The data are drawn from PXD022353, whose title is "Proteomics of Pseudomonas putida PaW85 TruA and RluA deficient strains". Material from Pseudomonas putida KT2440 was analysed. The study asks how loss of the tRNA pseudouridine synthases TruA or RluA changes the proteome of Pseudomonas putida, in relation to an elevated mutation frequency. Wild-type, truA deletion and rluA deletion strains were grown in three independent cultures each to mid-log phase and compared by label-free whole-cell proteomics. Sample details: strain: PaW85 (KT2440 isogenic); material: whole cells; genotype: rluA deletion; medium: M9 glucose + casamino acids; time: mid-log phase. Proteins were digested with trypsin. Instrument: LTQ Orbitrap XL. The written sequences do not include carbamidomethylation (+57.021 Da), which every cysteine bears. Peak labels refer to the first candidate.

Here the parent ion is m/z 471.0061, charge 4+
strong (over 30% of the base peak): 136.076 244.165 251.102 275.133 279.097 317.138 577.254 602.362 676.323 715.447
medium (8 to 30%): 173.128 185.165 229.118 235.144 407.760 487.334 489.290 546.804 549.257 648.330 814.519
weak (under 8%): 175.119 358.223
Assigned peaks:
| m/z | ion |
|---|---|
| 175.119 | y1 |
| 487.334 | y4 |
| 602.362 | y5 |
| 715.447 | y6 |
| 358.223 | y6++ |
| 814.519 | y7 |
| 407.760 | y7++ |
| 489.290 | y8++ |
| 546.804 | y9++ |
| 317.138 | b2 |
| 577.254 | b4 |
| 676.323 | b5 |
| 549.257 | a4 |
| 648.330 | a5 |
| 229.118 | int(ID) |
| 251.102 | int(DY-CO) |
| 279.097 | int(DY) |
| 136.076 | imm. Y |
Potential peptides:
1) RCPYVIDYVIDLAKR (confidence 99%)
Mods: only the fixed ones
Theoretical neutral mass: 1879.9978 Da
Precursor error: -1.4 ppm
Bond coverage: 10 of 14
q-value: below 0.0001
Protein: Bifunctional protein PutA (putA, Q88D80)
Location: 407-421
Species: Pseudomonas putida
Observed mass: 1879.995 Da